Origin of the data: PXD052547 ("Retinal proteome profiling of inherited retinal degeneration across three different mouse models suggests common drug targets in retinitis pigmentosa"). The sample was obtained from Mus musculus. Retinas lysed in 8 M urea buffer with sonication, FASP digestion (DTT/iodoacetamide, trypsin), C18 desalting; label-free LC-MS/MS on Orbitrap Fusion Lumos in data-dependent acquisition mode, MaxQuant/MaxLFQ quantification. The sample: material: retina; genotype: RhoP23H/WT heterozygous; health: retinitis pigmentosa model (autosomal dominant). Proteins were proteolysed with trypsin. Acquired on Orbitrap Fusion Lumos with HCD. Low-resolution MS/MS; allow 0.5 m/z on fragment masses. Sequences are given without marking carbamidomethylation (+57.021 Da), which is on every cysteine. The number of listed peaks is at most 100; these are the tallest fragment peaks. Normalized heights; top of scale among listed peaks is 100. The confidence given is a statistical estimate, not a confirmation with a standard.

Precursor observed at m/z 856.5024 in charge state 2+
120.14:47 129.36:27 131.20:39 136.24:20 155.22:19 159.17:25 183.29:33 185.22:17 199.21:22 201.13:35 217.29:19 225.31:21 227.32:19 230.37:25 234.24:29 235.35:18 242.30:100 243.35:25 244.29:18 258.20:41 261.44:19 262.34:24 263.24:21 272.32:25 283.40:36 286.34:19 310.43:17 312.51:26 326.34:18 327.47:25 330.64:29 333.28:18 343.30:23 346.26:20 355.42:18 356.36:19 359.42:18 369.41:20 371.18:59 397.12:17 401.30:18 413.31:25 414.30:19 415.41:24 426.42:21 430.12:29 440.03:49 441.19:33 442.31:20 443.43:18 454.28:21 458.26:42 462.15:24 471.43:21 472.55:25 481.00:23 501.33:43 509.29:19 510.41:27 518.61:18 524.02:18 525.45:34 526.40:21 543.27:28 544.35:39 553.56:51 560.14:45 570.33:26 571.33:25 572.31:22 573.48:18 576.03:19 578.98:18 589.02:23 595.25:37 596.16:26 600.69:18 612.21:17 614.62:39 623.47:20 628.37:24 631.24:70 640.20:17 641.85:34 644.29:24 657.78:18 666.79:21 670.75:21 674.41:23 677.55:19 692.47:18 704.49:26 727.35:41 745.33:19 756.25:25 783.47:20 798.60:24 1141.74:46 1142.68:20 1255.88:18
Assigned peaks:
| m/z | ion |
|---|---|
| 242.30 | b2 |
| 371.18 | b3 |
| 1141.74 | y12 |
| 501.33 | y5 |
| 458.26 | b4 |
| 727.35 | y7 |
| 614.62 | y6 |
| 430.12 | y4 or a4 |
| 543.27 | a5 or y11++ |
| 756.25 | b7 |
| 413.31 | y4-NH3 |
| 628.37 | b6 |
| 798.60 | y8 |
| 343.30 | a3 |
| 1142.68 | y12 iso1 |
| 359.42 | y3 |
Candidates:
  LQESLGQSAAIIAALVK	very high
Chemical formula: C76H134N20O24
Calculated mass: 1710.9880 Da
Cleavages seen: 11 of 16
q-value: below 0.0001
Species: Mus musculus